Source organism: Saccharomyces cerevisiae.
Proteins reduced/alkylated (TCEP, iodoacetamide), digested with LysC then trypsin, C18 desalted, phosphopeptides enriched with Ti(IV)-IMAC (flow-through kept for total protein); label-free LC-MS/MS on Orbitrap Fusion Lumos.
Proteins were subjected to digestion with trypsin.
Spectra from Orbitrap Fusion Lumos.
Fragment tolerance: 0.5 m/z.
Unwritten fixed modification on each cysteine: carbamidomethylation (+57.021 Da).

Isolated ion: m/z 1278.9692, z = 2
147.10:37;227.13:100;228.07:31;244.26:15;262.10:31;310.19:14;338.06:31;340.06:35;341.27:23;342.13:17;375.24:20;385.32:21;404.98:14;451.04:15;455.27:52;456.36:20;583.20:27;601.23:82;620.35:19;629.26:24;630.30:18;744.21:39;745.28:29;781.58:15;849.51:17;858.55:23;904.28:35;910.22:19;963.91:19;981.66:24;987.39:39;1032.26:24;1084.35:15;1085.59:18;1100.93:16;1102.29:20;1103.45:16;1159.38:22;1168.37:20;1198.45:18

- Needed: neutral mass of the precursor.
  Evaluating 2 × (m/z − 1.00728) gives 2555.924 Da.

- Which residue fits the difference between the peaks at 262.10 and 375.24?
  Observed difference: 113.14. Matching residue: leucine or isoleucine (L/I). Residue mass: 113.08.

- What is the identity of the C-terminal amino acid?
  It is glutamine (Q).

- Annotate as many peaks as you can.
  147.10 = y1 +Q, 262.10 = y2 +D, 375.24 = y3 +I, 601.23 = y5 +PE, 629.26 = b5, 744.21 = b6 +D, 858.55 = b7 +N, 987.39 = b8 +E, 1102.29 = b9 +D, 583.20 = y5-H2O, 1084.35 = b9-H2O, 1198.45 = b10-H2O, 1103.45 = b9 isotope

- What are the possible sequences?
  ERNNDDNEDNEGS(ph)EEEPEIDQ (confident)

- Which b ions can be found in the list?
  b5, b6, b7, b8 and b9.

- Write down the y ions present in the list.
  y1, y2, y3 and y5.

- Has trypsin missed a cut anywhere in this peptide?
  After R2; 1 in total.

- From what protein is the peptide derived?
  Transcription factor TFIIIB component B'' (BDP1, P46678), residues 574 to 594.